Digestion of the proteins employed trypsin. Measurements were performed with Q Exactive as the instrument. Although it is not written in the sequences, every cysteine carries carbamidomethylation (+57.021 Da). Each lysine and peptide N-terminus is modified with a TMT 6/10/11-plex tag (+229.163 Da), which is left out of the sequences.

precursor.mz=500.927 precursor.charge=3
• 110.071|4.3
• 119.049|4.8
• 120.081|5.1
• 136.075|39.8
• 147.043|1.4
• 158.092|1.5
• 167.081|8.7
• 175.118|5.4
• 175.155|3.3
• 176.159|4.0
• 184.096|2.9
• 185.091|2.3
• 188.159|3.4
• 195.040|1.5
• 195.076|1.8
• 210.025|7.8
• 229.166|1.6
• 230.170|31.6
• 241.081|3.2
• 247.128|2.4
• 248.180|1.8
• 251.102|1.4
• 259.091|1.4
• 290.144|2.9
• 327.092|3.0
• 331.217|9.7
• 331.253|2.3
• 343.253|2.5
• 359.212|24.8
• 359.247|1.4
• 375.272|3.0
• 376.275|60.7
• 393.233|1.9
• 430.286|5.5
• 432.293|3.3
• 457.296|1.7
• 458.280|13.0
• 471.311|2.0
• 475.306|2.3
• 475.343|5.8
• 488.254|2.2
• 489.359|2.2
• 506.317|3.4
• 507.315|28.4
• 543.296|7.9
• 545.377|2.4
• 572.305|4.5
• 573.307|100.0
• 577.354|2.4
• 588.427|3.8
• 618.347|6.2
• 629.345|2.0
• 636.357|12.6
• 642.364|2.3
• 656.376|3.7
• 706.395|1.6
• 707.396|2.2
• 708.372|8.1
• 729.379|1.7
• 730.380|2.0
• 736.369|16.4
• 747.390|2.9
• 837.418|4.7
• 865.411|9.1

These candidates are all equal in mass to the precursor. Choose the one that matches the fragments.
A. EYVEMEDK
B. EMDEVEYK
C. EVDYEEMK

C, i.e. EVDYEEMK. Per candidate, the matched b and y ions number 2 for A, 2 for B and 8 for C.

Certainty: 99%
Annotated peaks:
ion	m/z
imm. Y	136.075
tag ion	230.170
internal-EE-H2O	241.081
internal-EE	259.091
a1	331.217
b1	359.212
y1-NH3	359.247
y1	376.275
a2	430.286
b2	458.280
y2	507.315
b3	573.307
y3-H2O	618.347
y3	636.357
a4	708.372
b4	736.369
y4-H2O	747.390
a5	837.418
b5	865.411